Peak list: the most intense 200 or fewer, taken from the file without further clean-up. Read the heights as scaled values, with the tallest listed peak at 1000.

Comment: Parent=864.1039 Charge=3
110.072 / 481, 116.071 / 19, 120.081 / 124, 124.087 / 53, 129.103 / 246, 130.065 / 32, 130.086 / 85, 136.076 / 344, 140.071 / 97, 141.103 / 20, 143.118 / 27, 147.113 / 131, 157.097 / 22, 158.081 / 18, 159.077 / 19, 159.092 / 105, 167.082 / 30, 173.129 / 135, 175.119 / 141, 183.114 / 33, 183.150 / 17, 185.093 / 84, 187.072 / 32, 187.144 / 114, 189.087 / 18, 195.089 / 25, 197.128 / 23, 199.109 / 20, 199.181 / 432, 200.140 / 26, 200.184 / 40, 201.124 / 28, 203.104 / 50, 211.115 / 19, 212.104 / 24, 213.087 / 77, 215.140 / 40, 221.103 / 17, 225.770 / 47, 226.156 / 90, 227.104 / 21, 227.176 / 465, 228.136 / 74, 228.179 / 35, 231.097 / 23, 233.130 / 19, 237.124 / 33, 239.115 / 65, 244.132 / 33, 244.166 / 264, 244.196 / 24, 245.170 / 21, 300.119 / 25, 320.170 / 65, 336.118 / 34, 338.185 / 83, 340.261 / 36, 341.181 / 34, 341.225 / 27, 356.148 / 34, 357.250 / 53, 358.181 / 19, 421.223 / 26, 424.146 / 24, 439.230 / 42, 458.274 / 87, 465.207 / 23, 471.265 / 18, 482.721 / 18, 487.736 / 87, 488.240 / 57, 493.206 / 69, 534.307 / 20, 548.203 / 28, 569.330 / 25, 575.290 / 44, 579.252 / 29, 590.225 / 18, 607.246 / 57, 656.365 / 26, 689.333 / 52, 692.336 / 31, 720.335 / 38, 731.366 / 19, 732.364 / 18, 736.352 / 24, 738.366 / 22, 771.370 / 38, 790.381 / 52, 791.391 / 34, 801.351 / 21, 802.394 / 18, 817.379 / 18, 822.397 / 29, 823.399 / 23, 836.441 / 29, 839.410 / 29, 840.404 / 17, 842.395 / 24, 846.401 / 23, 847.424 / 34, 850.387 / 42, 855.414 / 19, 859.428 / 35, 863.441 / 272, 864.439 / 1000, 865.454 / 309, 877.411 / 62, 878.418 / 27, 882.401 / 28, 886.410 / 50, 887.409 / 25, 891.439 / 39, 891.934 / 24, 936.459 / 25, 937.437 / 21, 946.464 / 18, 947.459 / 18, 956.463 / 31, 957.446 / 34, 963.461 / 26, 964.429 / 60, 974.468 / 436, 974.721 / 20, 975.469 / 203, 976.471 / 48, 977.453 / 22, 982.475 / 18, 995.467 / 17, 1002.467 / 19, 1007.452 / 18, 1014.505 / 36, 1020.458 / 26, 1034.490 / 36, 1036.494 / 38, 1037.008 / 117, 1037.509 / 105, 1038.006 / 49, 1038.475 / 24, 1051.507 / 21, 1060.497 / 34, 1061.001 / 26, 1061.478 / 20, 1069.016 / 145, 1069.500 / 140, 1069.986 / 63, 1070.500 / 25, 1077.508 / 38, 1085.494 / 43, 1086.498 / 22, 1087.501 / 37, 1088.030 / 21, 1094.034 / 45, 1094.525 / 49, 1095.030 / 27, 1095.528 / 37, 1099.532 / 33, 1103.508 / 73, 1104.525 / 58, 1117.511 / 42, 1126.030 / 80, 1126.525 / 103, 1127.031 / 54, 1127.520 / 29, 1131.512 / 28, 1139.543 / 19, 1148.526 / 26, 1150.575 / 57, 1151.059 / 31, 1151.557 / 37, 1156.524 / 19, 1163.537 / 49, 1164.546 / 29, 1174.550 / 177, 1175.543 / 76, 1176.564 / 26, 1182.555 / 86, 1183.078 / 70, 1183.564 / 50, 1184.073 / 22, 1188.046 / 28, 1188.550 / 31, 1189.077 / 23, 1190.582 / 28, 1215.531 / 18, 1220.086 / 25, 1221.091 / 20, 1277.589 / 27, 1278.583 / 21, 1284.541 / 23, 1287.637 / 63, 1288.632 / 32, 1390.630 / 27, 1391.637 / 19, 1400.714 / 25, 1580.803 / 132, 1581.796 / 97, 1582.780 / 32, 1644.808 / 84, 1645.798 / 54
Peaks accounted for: [(175.119, "y1 +R"), (575.290, "y5"), (689.333, "y6 +N"), (790.381, "y7 +T"), (877.411, "y8 +S"), (974.468, "y9 +P"), (487.736, "y9++"), (1103.508, "y10 +E"), (1174.550, "y11 +A"), (1287.637, "y12 +I"), (1400.714, "y13 +L"), (1644.808, "y15 +PM[Oxidation]"), (891.439, "y16++ +H"), (1069.016, "y19++ +PEE"), (1126.030, "y20++ +N"), (1182.555, "y21++ +I"), (227.176, "b2 +LL"), (340.261, "b3 +I"), (1190.582, "b10"), (956.463, "y9-H2O"), (957.446, "y9-NH3"), (1085.494, "y10-H2O"), (1156.524, "y11-H2O"), (1580.803, "y15-CH4SO"), (1037.008, "y19-CH4SO++"), (1060.497, "y19-NH3++"), (1094.034, "y20-CH4SO++"), (1117.511, "y20-NH3++"), (1150.575, "y21-CH4SO++"), (199.181, "a2"), (157.097, "int. PS-CO"), (167.082, "int. PS-H2O"), (185.093, "int. PS"), (189.087, "int. ST"), (199.109, "int. PE-CO"), (200.140, "int. IN-CO"), (212.104, "int. NP"), (227.104, "int. PE"), (228.136, "int. IN"), (356.148, "int. PEE"), (358.181, "int. PM[Oxidation]L"), (471.265, "int. PM[Oxidation]LI"), (493.206, "int. PEEH"), (110.072, "immonium H"), (200.184, "a2 iso1"), (228.179, "b2 iso1"), (488.240, "y9++ iso1"), (791.391, "y7 iso1"), (878.418, "y8 iso1"), (891.934, "y16++ iso1"), (975.469, "y9 iso1"), (976.471, "y9 iso2"), (1037.509, "y19-CH4SO++ iso1"), (1038.006, "y19-CH4SO++ iso2"), (1061.001, "y19-NH3++ iso1"), (1086.498, "y10-H2O iso1"), (1126.525, "y20++ iso1"), (1127.031, "y20++ iso2"), (1175.543, "y11 iso1"), (1288.632, "y12 iso1"), (1581.796, "y15-CH4SO iso1"), (1645.798, "y15 iso1")]
Call: LLINPEEHPM[Oxidation]LIAEPSTNSGQQR (99%)
Mods: oxidation on M10
Formula: C110H180N32O38S
Theoretical neutral mass: 2589.2857 Da
Precursor mass error: +1.6 ppm
Share of listed intensity explained: 42%

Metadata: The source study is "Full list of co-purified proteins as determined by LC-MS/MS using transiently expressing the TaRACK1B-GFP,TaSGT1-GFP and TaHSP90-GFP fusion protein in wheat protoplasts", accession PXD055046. Sample origin: Triticum aestivum. GFP-tagged wheat proteins TaRACK1B, TaSGT1 and TaHSP90 were transiently expressed in wheat protoplasts and immunoprecipitated to identify their co-purifying interacting proteins by LC-MS/MS. Each run holds the pull-down of one bait protein. The sample: material: protoplasts; genotype: transient expression of TaSGT1-GFP; treatment: bait TaSGT1-GFP; time: 16 h after transfection; extract: immunoprecipitation eluate. Protein digestion was performed with trypsin. Which fragmentation method? HCD.